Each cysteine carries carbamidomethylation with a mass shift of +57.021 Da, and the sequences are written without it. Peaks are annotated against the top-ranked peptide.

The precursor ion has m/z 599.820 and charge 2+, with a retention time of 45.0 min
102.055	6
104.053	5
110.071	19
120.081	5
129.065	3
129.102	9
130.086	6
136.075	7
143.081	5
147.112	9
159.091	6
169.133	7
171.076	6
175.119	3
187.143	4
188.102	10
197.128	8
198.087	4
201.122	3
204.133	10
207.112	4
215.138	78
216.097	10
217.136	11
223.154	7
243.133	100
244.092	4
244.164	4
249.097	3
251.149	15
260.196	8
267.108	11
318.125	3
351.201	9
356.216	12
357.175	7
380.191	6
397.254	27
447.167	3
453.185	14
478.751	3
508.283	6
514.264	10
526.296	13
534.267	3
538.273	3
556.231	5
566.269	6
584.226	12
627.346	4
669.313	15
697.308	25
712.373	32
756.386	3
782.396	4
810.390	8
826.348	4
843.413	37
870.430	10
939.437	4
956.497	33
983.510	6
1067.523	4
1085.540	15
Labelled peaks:
102.055 → E immonium
104.053 → M immonium
110.071 → H immonium
129.102 → y_1-H2O
130.086 → y_1-NH3
147.112 → y_1
159.091 → W immonium
215.138 → a_2
223.154 → internal HI-CO
243.133 → b_2
249.097 → internal EH-H2O
251.149 → internal HI
260.196 → y_2
267.108 → internal EH
318.125 → internal MW
356.216 → b_3
380.191 → internal EHI
397.254 → y_3
447.167 → internal MWE
453.185 → internal WEH
478.751 → y_7++
508.283 → y_4-H2O
526.296 → y_4
534.267 → y_8-H2O++
566.269 → internal WEHI
584.226 → internal MWEH
712.373 → y_5
843.413 → y_6
939.437 → b_7
956.497 → y_7
1067.523 → y_8-H2O
1085.540 → y_8
Shortlist:
1) IEIMWEHIK [0.99]
Molecular formula: C56H87N13O14S
Share of listed intensity explained: 70%
Backbone bonds with an ion: 8 of 8
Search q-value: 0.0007
From protein: Metalloendopeptidase (LOC116294079, A0A6P8HM97)
Position in protein: 192-200
Residues whose order the peaks leave open: none

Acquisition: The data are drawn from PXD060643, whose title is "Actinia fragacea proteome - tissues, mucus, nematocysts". The origin of the sample is Actinia fragacea. Experimental condition: extract: SDT buffer protein extract, trypsin digest. Enzyme: trypsin. Instrument of acquisition: Q Exactive HF.